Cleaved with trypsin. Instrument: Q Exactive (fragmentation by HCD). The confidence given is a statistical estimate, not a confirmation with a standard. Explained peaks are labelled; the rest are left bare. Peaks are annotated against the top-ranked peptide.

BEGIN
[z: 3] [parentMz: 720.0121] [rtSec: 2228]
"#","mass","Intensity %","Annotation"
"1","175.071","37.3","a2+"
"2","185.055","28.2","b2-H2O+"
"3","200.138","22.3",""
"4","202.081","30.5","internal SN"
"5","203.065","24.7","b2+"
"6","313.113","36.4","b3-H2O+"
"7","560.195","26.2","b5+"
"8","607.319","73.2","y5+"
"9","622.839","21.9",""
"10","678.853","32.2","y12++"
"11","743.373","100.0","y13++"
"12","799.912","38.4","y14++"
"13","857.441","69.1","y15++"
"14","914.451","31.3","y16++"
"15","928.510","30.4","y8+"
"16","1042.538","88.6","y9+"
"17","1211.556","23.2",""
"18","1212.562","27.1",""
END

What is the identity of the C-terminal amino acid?
K, lysine.

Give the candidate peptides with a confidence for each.
DSQNDIESNINAIHSMNKK
Est. probability: 0.99
Competing matches: none close